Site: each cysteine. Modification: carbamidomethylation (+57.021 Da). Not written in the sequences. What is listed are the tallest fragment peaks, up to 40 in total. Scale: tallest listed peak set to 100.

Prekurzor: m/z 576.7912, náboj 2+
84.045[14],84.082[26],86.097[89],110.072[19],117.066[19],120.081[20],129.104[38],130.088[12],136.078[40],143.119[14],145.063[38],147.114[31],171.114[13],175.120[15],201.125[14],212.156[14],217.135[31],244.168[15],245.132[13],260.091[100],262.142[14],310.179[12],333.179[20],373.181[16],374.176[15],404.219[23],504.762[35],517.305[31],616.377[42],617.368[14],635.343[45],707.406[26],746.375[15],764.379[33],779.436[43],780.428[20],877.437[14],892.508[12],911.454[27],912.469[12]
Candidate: SGPFEPDLYK
Probability correct: 0.99
Modified residues: none; Molecular formula: C54H77N11O17; Calculated mass: 1151.5499 Da; Precursor mass error: +15.6 ppm; Matched intensity: 53%; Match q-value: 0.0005; Taxon: Homo sapiens
Peak annotations:
mz,ion
147.114,y1
310.179,y2
635.343,y5
764.379,y6
911.454,y7
504.762,y8²⁺
145.063,b2
129.104,y1-H2O
130.088,y1-NH3
746.375,y6-H2O
117.066,a2
217.135,int(PF-CO)
245.132,int(PF)
374.176,int(PFE)
84.045,imm(E-H2O)
84.082,imm(K-NH3)
86.097,imm(L/I)
120.081,imm(F)
136.078,imm(Y)

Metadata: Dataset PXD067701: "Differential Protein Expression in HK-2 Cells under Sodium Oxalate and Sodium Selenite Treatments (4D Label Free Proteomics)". Source species: Homo sapiens. Recorded for this sample: strain: HK-2; material: cells. Protease: trypsin. Instrument: Q Exactive (fragmentation by HCD).